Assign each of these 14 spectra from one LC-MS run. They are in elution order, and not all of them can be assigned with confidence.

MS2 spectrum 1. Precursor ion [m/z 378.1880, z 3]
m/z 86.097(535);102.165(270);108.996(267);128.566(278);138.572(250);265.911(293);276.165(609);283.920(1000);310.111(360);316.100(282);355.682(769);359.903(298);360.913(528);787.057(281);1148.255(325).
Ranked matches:
  IHGDYRDTR	tentative
Precursor neutral mass: 1131.542 Da
Annotation:
m/z 86.097: L/I immonium
m/z 276.165: y_2
m/z 355.682: y_5²⁺

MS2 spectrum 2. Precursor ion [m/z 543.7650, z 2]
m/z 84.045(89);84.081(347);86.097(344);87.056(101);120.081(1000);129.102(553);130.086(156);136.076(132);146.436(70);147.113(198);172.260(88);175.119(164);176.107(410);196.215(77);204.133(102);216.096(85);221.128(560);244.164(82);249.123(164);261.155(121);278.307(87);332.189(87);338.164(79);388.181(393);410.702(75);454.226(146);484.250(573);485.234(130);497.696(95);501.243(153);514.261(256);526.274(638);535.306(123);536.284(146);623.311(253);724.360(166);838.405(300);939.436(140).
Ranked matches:
  FYDNNKTGK	tentative
Precursor neutral mass: 1085.515 Da
Annotation:
m/z 84.081: K-NH3 immonium
m/z 87.056: N immonium
m/z 120.081: F immonium
m/z 129.102: y_1-H2O
m/z 130.086: y_1-NH3
m/z 136.076: Y immonium
m/z 147.113: y_1
m/z 204.133: y_2
m/z 939.436: y_8

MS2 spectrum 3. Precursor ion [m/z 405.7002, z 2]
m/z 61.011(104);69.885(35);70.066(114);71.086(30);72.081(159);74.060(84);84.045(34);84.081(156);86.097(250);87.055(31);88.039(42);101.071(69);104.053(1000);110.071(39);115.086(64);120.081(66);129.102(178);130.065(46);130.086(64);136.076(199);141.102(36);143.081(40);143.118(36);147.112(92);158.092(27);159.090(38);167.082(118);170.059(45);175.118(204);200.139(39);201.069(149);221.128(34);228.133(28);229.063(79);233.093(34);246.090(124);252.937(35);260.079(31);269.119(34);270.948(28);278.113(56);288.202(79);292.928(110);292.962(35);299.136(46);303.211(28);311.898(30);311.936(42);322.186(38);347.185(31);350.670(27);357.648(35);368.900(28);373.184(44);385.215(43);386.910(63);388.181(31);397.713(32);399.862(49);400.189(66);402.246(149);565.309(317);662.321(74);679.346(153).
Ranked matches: unknown
Precursor neutral mass: 809.386 Da

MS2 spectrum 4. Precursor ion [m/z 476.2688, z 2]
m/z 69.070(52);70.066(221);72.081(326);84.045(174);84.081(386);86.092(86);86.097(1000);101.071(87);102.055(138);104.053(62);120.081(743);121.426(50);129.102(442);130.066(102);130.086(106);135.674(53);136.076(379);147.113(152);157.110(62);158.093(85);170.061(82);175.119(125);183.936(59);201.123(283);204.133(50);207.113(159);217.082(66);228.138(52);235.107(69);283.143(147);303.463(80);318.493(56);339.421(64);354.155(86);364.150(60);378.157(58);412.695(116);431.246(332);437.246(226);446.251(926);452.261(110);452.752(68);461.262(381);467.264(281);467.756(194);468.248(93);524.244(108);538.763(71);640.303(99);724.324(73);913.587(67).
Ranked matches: no peptide assigned
Precursor neutral mass: 950.523 Da

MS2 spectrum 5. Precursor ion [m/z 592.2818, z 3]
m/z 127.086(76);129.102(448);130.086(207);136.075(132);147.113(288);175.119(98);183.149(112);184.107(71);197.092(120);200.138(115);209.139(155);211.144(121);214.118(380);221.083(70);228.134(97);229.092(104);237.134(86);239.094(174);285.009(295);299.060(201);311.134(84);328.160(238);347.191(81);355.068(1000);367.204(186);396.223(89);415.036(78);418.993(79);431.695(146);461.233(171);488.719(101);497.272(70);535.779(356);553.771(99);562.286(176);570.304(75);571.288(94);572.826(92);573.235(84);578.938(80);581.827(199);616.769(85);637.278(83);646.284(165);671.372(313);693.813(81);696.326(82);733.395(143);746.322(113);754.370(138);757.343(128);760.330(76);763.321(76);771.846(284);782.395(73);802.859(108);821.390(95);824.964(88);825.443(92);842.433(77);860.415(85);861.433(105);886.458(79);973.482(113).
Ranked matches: unknown
Precursor neutral mass: 1773.824 Da

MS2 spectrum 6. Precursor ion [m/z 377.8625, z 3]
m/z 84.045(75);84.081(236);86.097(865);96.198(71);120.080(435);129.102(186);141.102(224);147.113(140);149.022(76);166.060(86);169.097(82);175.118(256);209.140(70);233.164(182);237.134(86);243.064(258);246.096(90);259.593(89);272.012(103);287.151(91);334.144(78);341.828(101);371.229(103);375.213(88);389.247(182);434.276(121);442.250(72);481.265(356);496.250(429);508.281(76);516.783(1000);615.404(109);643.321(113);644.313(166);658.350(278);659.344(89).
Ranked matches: not identified
Precursor neutral mass: 1130.566 Da

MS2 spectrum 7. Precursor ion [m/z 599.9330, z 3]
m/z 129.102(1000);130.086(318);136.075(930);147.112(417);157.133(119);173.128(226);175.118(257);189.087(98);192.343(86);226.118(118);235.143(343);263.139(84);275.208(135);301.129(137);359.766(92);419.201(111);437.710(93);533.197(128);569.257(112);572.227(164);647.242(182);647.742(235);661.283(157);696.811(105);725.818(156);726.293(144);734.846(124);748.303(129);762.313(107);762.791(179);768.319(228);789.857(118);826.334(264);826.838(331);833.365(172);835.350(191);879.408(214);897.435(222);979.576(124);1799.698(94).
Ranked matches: no reliable match
Precursor neutral mass: 1796.777 Da

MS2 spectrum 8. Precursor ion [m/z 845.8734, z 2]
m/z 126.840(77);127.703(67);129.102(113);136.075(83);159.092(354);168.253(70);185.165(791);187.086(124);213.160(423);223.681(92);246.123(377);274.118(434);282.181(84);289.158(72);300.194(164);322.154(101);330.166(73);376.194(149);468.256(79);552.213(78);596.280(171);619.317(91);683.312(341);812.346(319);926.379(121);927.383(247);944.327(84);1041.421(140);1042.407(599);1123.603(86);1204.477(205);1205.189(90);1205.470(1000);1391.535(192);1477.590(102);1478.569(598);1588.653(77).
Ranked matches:
  VISWYDNESGYSNR at M+1	good
Mods: none | Formula: C74H104N20O26 | Precursor neutral mass: 1689.732 Da (M+1 peak) | Order taken from the database: V1-I2, G10-Y11, N13-R14
Annotation:
m/z 136.075: Y immonium
m/z 159.092: W immonium
m/z 185.165: a_2
m/z 213.160: b_2
m/z 246.123: internal SW-CO
m/z 274.118: internal SW
m/z 282.181: b_3-H2O
m/z 289.158: y_2
m/z 300.194: b_3
m/z 376.194: y_3
m/z 468.256: b_4-H2O
m/z 596.280: y_5
m/z 683.312: y_6
m/z 812.346: y_7
m/z 926.379: y_8
m/z 927.383: y_8 isotope
m/z 1041.421: y_9
m/z 1204.477: y_10
m/z 1477.590: y_12

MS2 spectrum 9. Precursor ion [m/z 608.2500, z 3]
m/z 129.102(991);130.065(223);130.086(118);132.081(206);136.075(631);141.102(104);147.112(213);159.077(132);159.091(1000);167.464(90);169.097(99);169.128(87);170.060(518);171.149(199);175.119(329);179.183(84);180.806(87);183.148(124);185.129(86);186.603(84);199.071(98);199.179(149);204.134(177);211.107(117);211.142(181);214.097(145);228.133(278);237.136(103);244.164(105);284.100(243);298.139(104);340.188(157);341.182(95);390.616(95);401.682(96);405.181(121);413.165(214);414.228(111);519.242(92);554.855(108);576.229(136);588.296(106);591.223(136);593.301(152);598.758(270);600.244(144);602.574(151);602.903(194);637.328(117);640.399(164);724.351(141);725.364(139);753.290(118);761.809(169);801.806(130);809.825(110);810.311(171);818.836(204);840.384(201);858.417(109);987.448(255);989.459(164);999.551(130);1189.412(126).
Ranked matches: not identified
Precursor neutral mass: 1821.728 Da

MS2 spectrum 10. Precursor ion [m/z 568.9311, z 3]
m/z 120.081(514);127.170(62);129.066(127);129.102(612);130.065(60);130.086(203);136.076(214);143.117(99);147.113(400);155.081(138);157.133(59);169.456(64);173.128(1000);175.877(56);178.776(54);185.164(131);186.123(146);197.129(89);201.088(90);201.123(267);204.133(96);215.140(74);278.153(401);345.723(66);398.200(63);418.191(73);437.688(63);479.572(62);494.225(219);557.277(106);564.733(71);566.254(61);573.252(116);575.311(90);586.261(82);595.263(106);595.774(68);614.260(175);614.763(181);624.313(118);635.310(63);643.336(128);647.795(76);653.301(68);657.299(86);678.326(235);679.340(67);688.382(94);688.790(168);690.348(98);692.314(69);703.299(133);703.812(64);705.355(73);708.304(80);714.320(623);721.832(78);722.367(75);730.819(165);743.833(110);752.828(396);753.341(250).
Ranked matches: not identified
Precursor neutral mass: 1703.771 Da

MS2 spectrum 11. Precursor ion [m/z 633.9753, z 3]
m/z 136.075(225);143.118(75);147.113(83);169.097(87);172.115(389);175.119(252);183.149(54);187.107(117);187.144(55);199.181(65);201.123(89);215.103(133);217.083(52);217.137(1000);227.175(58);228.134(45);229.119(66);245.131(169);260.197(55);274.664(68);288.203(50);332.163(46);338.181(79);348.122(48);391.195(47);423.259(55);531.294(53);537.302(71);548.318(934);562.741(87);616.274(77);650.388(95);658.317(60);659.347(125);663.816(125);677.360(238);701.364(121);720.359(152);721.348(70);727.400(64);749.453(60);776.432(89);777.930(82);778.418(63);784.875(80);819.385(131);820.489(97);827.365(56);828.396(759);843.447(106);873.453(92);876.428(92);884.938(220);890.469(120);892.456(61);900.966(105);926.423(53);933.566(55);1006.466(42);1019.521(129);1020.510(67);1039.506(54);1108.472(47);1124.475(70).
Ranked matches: unassigned
Precursor neutral mass: 1898.904 Da

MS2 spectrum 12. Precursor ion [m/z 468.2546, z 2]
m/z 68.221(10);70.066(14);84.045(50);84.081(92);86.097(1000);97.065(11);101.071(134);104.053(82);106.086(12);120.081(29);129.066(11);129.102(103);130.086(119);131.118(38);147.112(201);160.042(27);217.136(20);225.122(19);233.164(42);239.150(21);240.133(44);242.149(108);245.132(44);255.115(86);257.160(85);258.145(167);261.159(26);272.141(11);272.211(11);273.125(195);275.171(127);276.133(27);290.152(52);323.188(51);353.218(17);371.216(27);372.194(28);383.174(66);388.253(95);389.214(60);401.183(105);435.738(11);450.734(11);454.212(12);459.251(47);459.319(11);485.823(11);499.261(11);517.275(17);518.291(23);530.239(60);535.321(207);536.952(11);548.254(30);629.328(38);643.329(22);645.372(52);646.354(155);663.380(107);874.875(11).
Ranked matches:
  [+42.0106]-MFNLIQK	tentative
Precursor neutral mass: 934.495 Da
Annotation:
m/z 84.045: Q-NH3 immonium
m/z 84.081: K-NH3 immonium
m/z 86.097: L/I immonium
m/z 101.071: Q immonium
m/z 104.053: M immonium
m/z 120.081: F immonium
m/z 129.102: y_1-H2O
m/z 130.086: y_1-NH3
m/z 147.112: y_1
m/z 242.149: internal IQ
m/z 257.160: y_2-H2O
m/z 258.145: y_2-NH3
m/z 275.171: y_2
m/z 388.253: y_3
m/z 459.251: p-H2O²⁺
m/z 530.239: b_4-H2O
m/z 548.254: b_4
m/z 643.329: b_5-H2O

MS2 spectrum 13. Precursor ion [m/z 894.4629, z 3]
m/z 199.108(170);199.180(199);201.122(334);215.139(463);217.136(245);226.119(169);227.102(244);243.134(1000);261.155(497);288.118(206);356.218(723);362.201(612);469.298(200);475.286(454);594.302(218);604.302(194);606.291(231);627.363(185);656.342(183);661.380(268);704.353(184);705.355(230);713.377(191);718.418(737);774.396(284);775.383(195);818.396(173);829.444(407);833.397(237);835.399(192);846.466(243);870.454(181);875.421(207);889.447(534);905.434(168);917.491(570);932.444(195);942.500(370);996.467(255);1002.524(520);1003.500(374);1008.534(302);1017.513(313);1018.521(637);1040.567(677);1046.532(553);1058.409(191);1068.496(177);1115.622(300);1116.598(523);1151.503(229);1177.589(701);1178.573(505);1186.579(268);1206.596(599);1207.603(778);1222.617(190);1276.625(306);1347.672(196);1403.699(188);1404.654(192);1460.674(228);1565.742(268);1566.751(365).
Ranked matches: not identified
Precursor neutral mass: 2680.367 Da

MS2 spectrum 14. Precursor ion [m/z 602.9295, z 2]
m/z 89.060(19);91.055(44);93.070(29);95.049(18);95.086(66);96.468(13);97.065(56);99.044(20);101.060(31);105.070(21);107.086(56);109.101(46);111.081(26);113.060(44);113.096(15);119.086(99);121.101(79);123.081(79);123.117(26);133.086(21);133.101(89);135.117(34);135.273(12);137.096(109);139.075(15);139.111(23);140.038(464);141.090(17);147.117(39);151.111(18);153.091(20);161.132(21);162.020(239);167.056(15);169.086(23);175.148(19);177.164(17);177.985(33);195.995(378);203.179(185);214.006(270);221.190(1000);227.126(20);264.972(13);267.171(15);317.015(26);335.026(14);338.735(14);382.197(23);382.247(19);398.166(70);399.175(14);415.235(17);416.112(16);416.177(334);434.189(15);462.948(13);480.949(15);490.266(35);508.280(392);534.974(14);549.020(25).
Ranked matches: unknown
Precursor neutral mass: 1203.844 Da

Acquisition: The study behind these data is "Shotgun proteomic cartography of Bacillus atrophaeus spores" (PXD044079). Organism(s): Bacillus atrophaeus ATCC 9372. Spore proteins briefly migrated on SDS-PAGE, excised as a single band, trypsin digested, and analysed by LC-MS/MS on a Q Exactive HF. Conditions of this sample: strain: ATCC 9372; material: spores; extract: SDS-PAGE single band, trypsin digest. enzyme=trypsin. MS/MS acquired on Q Exactive HF.